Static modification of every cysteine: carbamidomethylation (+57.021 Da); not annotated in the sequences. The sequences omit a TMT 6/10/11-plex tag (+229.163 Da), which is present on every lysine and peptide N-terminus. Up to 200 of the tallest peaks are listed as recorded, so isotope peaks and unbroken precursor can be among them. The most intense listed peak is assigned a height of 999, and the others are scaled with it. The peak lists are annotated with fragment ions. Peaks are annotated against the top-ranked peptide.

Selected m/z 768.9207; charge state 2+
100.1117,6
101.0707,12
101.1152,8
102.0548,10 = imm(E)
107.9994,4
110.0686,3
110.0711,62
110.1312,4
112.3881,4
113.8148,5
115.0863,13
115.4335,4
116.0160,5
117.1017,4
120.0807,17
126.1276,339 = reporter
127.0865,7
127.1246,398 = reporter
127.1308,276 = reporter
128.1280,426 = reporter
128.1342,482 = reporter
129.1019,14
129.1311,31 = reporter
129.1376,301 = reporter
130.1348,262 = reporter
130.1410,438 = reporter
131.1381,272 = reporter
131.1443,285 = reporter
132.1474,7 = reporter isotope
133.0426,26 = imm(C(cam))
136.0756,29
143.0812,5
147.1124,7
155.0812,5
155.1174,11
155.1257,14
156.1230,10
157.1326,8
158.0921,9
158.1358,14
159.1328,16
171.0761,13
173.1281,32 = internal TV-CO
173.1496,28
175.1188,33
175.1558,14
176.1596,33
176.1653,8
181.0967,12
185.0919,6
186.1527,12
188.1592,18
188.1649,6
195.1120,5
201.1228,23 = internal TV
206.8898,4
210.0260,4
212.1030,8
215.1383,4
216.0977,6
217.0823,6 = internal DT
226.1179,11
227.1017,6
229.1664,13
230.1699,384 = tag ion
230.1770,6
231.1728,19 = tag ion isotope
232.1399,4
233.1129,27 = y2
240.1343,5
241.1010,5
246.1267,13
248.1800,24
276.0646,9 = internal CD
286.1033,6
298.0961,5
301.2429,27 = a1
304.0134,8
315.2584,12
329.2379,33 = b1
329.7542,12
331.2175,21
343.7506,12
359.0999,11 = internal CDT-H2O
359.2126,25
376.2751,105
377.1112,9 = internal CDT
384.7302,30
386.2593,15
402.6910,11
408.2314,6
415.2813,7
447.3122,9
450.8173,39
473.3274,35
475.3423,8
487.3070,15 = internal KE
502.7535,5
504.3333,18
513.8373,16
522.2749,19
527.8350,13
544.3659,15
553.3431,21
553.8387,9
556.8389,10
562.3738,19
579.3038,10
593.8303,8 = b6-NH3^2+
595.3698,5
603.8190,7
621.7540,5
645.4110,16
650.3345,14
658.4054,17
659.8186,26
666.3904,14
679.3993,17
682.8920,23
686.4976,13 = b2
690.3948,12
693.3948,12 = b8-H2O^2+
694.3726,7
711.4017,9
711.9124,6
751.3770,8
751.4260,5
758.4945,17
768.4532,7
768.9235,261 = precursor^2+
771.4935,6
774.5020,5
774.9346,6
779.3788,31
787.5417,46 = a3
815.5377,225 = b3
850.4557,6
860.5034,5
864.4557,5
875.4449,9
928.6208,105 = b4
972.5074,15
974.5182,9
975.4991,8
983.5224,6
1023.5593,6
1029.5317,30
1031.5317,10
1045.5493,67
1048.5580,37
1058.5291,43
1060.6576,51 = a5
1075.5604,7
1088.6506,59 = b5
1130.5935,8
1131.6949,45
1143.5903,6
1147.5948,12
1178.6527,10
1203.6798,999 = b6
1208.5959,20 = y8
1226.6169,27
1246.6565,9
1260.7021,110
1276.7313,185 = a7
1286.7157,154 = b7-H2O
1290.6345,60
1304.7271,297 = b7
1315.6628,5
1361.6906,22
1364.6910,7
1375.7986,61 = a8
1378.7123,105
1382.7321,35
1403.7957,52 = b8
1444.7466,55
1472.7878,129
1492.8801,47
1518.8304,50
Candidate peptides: {"VKEICDTVD": "99%"}
Modifications: only the fixed ones | Protein: 1-acylglycerol-3-phosphate O-acyltransferase ABHD5 (ABHD5, Q8WTS1) | Neutral mass: 1535.827 Da | Residues the ladder does not order: none

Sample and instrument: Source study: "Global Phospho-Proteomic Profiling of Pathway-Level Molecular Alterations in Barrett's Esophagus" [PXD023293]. Sample: Homo sapiens. Experimental condition: material: esophageal biopsy; multiplexed: Barrett's esophagus, paired adjacent normal and non-Barrett's control biopsies. The peptides come from proteins digested with trypsin. The measurements were made on Q Exactive HF-X. Fragment peaks have been charge-reduced to 1+ wherever their charge could be determined.